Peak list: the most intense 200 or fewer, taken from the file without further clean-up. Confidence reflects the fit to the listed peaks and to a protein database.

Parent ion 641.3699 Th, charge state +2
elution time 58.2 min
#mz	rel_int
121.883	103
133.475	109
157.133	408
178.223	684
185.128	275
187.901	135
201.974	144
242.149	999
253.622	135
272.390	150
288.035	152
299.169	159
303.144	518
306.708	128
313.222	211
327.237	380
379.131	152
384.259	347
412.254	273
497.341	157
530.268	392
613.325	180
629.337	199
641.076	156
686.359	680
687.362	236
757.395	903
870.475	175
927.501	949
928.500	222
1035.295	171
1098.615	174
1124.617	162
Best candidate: LAGLGLAGVGVAHF (0.99)
Modifications: none; Molecular formula: C60H96N16O15; Theoretical neutral mass: 1280.7241 Da; Share of listed intensity explained: 66%; Bond coverage: 9 of 13; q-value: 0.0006; Precursor neutral mass: 1280.725 Da; Peptide ends: one end was not made by the enzyme; Order not fixed by the main ion series: L1-A2, G10-A12, H13-F14
Matched peaks: 157.133 = a2 | 185.128 = b2 | 242.149 = b3 | 299.169 = internal-AGLG | 303.144 = y2 | 384.259 = a5 | 412.254 = b5 | 530.268 = y5 | 629.337 = y6 | 686.359 = y7 | 687.362 = y7 M+1 | 757.395 = y8 | 870.475 = y9 | 927.501 = y10 | 928.500 = y10 M+1

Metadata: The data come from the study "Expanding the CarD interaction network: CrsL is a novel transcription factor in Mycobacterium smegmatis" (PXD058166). The origin of the sample is Mycolicibacterium smegmatis. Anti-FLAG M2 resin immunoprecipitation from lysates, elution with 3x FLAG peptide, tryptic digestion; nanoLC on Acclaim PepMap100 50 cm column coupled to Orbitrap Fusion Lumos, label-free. The sample: material: cells; genotype: ApeB-FLAG; treatment: anhydrotetracycline induction; dose: 10 ng/mL anhydrotetracycline; time: exponential phase (6 h); medium: Middlebrook 7H9 with 0.2% glycerol and 0.05% Tween 80; extract: anti-FLAG immunoprecipitation eluate. The digesting enzyme was trypsin. Recorded with HCD fragmentation (instrument: Orbitrap Fusion Lumos).